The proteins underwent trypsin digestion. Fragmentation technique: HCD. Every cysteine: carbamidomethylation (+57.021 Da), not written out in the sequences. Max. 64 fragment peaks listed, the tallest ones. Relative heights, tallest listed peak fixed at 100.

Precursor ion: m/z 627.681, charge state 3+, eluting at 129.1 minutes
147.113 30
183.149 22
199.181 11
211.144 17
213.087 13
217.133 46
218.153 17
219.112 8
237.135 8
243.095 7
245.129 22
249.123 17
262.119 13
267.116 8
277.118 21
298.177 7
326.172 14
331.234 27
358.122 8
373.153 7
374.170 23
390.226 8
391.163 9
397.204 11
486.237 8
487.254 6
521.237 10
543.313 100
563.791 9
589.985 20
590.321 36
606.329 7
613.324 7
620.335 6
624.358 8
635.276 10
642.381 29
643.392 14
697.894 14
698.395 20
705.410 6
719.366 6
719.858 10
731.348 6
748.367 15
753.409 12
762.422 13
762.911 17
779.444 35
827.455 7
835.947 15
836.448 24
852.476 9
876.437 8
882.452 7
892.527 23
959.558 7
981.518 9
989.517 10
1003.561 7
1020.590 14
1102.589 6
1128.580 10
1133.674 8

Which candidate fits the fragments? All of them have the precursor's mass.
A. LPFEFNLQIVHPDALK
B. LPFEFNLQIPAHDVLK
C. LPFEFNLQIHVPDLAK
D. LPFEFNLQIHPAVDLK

C - LPFEFNLQIHVPDLAK.

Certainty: secure, 99%
Fragment matches: 147.11 (y1), 218.15 (y2), 331.23 (y3), 543.31 (y5), 642.38 (y6), 779.44 (y7), 390.23 (y7(2+)), 892.53 (y8), 1020.59 (y9), 1133.67 (y10), 624.36 (y11(2+)), 697.89 (y12(2+)), 762.42 (y13(2+)), 835.95 (y14(2+)), 589.99 (y15(3+)), 211.14 (b2), 487.25 (b4), 748.37 (b6), 989.52 (b8), 1102.59 (b9), 620.34 (b10(2+)), 1003.56 (y9-NH3), 753.41 (y13-H2O(2+)), 731.35 (b6-NH3), 183.15 (a2), 213.09 (PD internal), 217.13 (PF-CO internal), 237.14 (HV internal), 245.13 (PF internal), 249.12 (FE-CO internal), 262.12 (FN internal), 277.12 (FE internal), 326.17 (PDL internal), 373.15 (EFN-H2O internal), 374.17 (PFE internal), 391.16 (EFN internal), 521.24 (PFEF internal), 590.32 (y15(3+) iso1), 698.40 (y12(2+) iso1), 836.45 (y14(2+) iso1)